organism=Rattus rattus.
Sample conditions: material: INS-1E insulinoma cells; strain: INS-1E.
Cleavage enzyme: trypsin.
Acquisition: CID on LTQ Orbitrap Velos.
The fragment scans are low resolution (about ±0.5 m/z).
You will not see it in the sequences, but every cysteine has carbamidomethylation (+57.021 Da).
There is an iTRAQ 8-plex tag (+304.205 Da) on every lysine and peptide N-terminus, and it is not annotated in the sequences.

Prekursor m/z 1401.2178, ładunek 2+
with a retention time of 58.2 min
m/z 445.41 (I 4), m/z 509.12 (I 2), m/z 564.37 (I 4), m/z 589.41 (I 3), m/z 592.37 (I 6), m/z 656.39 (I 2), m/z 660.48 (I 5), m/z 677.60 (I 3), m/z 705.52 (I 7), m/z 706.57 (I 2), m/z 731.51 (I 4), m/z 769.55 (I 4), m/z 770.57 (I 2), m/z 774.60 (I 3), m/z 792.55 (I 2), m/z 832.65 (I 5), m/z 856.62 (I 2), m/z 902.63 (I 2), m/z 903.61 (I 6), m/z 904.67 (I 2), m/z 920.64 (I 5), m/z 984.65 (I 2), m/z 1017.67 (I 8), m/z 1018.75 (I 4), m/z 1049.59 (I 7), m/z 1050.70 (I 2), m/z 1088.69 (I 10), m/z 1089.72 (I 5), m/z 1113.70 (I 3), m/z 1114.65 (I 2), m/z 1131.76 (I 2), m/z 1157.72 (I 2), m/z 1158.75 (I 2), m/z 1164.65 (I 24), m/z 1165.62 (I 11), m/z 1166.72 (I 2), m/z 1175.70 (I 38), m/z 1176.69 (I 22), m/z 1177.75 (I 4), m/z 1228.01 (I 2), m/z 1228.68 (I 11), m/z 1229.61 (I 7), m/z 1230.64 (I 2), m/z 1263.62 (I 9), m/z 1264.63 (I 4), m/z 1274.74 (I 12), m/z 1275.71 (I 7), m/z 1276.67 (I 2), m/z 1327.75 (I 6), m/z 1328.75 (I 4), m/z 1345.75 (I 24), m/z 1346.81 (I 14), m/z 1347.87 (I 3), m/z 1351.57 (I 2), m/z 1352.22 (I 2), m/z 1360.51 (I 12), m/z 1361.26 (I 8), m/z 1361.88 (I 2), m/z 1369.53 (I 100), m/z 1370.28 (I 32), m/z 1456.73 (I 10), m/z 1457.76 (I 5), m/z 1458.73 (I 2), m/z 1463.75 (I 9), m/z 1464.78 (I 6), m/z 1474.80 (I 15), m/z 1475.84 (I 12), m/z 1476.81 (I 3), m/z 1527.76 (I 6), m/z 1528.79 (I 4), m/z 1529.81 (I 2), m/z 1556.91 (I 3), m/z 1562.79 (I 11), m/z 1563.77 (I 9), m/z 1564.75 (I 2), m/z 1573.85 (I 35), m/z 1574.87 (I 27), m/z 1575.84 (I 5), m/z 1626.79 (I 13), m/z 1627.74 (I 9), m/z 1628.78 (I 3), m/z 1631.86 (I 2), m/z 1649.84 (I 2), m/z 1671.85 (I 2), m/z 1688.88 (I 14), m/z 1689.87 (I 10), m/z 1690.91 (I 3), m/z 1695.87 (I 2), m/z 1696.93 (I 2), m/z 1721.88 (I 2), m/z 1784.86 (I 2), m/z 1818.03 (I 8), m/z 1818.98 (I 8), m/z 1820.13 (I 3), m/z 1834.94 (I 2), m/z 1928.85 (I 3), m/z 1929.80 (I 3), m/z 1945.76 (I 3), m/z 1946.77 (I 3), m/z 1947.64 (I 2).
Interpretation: GM(+15.99)FLSQEDVEAVSANATAATTVLR
How sure: 99%
Not ruled out: none close
Chemical formula: C112[13C]7H197N32[15N]O42S
Monoisotopic mass: 2800.4220 Da
Backbone bonds with an ion: 17 of 23
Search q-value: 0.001
Neutral mass: 2800.421 Da
Stretches of unproven order: G1-F3, T20-R24
Assignments:
m/z 589.41: y5
m/z 656.39: b3
m/z 660.48: y6
m/z 731.51: y7
m/z 769.55: b4
m/z 770.57: b4 M+1
m/z 832.65: y8
m/z 856.62: b5
m/z 903.61: y9
m/z 904.67: y9 M+1
m/z 984.65: b6
m/z 1017.67: y10
m/z 1018.75: y10 M+1
m/z 1088.69: y11
m/z 1089.72: y11 M+1
m/z 1113.70: b7
m/z 1114.65: b7 M+1
m/z 1157.72: y12-H2O
m/z 1175.70: y12
m/z 1176.69: y12 M+1
m/z 1228.68: b8
m/z 1229.61: b8 M+1
m/z 1274.74: y13
m/z 1275.71: y13 M+1
m/z 1345.75: y14
m/z 1346.81: y14 M+1
m/z 1456.73: b10
m/z 1474.80: y15
m/z 1475.84: y15 M+1
m/z 1527.76: b11
m/z 1528.79: b11 M+1
m/z 1556.91: y16-NH3
m/z 1573.85: y16
m/z 1574.87: y16 M+1
m/z 1626.79: b12
m/z 1627.74: b12 M+1
m/z 1671.85: y17-NH3
m/z 1688.88: y17
m/z 1689.87: y17 M+1
m/z 1695.87: b13-H2O
m/z 1784.86: b14
m/z 1818.03: y18
m/z 1818.98: y18 M+1